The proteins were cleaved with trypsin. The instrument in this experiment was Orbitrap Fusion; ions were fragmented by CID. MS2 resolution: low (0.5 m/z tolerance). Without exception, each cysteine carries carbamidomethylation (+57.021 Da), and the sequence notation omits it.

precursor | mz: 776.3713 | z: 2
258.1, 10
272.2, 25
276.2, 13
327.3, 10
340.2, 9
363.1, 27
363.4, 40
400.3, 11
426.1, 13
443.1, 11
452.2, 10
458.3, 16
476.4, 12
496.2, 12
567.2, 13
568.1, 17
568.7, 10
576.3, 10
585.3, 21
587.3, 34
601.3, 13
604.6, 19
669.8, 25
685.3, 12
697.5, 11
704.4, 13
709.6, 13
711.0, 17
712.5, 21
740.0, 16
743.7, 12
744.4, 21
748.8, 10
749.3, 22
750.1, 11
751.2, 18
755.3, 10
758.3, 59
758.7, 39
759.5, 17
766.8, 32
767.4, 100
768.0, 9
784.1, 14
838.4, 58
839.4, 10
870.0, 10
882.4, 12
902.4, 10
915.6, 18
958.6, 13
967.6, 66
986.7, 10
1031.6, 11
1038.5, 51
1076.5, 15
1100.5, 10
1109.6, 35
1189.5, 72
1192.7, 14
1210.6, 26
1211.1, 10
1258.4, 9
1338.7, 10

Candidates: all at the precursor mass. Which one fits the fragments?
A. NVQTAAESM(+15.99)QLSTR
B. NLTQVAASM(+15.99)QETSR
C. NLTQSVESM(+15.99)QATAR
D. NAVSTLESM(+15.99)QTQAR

A (NVQTAAESM(+15.99)QLSTR). How many b and y ions match? 16 for A, 3 for B, 0 for C and 1 for D.

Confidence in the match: firm
Ion assignments: 767.4 is precursor-H2O^2 | 1189.5 is b11 | 967.6 is y8 | 838.4 is y7 | 1038.5 is y9 | 363.4 is y3 | 1109.6 is y10 | 587.3 is y5-NH3 | 1210.6 is y11 | 669.8 is y12^2 | 585.3 is b6 | 604.6 is y5 | 751.2 is y6 | 568.1 is b6-NH3 | 458.3 is y4-H2O | 1076.5 is b10 | 567.2 is b6-H2O | 276.2 is y2 | 426.1 is b4-NH3 | 476.4 is y4 | 496.2 is b5-H2O | 443.1 is b4 | 839.4 is y7 iso1 | 1338.7 is y12 | 258.1 is y2-H2O